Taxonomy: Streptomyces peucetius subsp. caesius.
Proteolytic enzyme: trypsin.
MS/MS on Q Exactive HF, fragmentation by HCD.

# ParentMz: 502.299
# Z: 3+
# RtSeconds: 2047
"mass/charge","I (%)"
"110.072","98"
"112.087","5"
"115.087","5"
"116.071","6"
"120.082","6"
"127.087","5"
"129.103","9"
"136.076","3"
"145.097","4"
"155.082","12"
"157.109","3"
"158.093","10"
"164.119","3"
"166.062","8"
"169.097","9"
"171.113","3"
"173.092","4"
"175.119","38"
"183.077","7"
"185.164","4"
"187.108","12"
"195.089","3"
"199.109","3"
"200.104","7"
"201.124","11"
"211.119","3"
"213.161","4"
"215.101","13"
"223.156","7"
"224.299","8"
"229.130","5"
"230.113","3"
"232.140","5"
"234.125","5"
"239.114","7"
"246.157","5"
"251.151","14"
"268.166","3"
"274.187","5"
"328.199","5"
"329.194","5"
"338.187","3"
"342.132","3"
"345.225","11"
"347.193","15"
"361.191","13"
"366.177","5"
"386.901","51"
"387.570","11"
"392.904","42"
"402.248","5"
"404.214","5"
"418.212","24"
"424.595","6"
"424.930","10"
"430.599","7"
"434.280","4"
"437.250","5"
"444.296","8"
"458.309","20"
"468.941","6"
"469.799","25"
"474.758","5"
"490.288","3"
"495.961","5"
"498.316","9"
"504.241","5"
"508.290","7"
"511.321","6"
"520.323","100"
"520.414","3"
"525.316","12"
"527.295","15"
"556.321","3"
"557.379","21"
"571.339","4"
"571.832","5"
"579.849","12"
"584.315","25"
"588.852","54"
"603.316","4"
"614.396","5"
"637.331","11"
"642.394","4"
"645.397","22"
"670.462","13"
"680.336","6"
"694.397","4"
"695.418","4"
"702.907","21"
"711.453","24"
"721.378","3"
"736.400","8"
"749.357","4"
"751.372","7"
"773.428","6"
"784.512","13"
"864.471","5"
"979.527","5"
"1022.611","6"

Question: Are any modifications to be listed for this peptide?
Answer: None.

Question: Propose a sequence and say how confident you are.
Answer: RLAADGHNLVLVAR, 0.99

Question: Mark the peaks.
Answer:
m/z 110.072: imm. H
m/z 112.087: imm. R-17
m/z 127.087: b_2-17(2+)
m/z 157.109: y_1-18
m/z 158.093: y_1-17
m/z 175.119: y_1
m/z 229.130: y_2-17
m/z 246.157: y_2
m/z 328.199: y_3-17
m/z 345.225: y_3
m/z 361.191: b_7(2+)
m/z 418.212: b_8(2+)
m/z 458.309: y_4
m/z 474.758: b_9(2+)
m/z 527.295: b_5
m/z 556.321: a_6
m/z 557.379: y_5
m/z 571.832: b_11-18(2+)
m/z 584.315: b_6
m/z 670.462: y_6
m/z 721.378: b_7
m/z 784.512: y_7
Probable second peptide in the scan: VDIHTARPGIVIGR, charge 3, m/z 501.96; its peaks: b_2 215.101, y_2 232.140, y_4 444.296, y_6 614.396, b_6 637.331, y_7 711.453